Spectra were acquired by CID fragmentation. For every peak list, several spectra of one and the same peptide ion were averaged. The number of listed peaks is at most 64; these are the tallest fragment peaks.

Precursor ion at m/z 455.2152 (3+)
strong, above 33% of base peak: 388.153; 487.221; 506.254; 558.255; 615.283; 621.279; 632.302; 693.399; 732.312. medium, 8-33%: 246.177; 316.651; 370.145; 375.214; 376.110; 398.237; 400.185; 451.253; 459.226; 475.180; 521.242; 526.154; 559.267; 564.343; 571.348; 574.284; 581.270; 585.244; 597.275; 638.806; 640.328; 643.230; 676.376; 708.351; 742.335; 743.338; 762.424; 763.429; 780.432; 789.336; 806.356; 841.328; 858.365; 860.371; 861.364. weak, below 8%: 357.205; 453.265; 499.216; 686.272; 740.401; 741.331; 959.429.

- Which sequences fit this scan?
  SYHVAGQDMEVK
Confidence: confident, 99%

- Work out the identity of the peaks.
  621.28 = y5; 388.15 = b3; 506.25 = y4; 558.26 = b5; 615.28 = b6; 487.22 = b4; 732.31 = y6-NH3; 789.34 = y7-NH3; 370.15 = b3-H2O; 858.37 = b8; 246.18 = y2; 860.37 = y8-NH3; 376.11 = internal-DME; 459.23 = a4; 743.34 = b7; 400.19 = internal-YHV; 597.28 = b6-H2O; 806.36 = y7; 375.21 = y3; 841.33 = b8-NH3; 475.18 = internal-DMEV; 559.27 = b5 isotope; 861.36 = y8-NH3 isotope; 357.21 = y3-H2O; 959.43 = y9-NH3

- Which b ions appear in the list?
  b3, b4, b5, b6, b7 and b8.

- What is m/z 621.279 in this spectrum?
  What appears at m/z 621.279 is y5, namely the last 5 residues (DMEVK), charge 1+.

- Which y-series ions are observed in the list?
  y2, y3, y4, y5 and y7.